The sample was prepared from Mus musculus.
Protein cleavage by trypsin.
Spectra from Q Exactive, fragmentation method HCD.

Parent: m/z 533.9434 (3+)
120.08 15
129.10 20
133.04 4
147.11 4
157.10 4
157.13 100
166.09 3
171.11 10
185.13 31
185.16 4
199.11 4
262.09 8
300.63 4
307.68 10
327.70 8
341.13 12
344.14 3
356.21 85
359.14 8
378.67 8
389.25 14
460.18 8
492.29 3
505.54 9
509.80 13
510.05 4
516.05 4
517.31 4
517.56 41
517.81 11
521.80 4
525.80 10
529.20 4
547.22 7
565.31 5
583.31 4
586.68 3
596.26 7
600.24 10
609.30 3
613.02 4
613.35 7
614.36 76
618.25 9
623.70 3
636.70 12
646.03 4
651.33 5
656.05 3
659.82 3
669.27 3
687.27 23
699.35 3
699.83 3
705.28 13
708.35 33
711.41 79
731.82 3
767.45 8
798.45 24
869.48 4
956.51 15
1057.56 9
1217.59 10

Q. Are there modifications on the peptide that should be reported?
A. Yes, list carbamidomethylation on C5 and a diglycine remnant of ubiquitin on K13.

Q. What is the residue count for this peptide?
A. A total of 14 residues.

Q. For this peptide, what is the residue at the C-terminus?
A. The residue is lysine (K).

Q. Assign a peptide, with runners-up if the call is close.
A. ALPTC(+57.02)TSASPPQK(+114.04)K (confidence 0.98)

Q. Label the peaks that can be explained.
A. {"y1": 147.11, "y2": 389.25, "y3": 517.31, "y4": 614.36, "y4++": 307.68, "y5": 711.41, "y5++": 356.21, "y6": 798.45, "y7": 869.48, "y8": 956.51, "y9": 1057.56, "y10": 1217.59, "y10++": 609.30, "y11++": 659.82, "y12++": 708.35, "b2": 185.13, "y1-H2O": 129.10, "y12-H2O++": 699.35, "y12-NH3++": 699.83, "a2": 157.13, "internal-PT-CO": 171.11, "internal-PT": 199.11, "internal-TC(+57.02)": 262.09, "internal-PTC(+57.02)-H2O": 341.13, "internal-PTC(+57.02)": 359.14, "internal-PTC(+57.02)T": 460.18, "internal-PTC(+57.02)TS": 547.22, "internal-PPQK(+114.04)": 565.31, "internal-PTC(+57.02)TSA": 618.25, "immonium C(cam)": 133.04}

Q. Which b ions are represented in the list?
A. b2.

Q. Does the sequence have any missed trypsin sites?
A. None.

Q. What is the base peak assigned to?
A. m/z 157.13 is identified as a2, representing the first 2 residues (AL), charge 1+, minus CO.

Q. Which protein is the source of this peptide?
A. Cellular tumor antigen p53 (Tp53, P02340), residues 304 to 317 (shared; other genes: 2).